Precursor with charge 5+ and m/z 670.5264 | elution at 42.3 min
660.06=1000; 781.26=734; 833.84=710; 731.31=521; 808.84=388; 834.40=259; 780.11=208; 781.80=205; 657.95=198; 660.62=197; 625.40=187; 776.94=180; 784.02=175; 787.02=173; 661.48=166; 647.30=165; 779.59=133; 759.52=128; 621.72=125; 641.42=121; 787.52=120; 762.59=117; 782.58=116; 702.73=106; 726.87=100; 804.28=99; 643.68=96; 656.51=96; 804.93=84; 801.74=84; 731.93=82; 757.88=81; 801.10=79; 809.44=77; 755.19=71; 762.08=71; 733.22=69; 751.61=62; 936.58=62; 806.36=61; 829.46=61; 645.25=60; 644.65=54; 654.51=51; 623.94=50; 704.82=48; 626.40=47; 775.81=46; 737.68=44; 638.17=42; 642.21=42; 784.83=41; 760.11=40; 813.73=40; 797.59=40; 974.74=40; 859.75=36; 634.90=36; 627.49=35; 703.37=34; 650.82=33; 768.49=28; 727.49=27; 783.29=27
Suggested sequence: (ac)-MAGGGGDLSTRMFTEDQGVDDRLLYDIVFK (fair) or MAGGGGDLSTRMFTEDQGVDDRLLYDIVFK(ac) (speculative)
The peaks do not settle the modification site.
Organism: Homo sapiens; Measured neutral mass: 3347.596 Da
Interpreted peaks (best match): none

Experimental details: Sampled organism(s): Homo sapiens. The sample: material: blood serum; extract: polymeric IgA1 fraction. Digestion was done with trypsin. The instrument in this experiment was LTQ Orbitrap Velos. Fragments were measured at unit resolution, so match them within 0.5 m/z.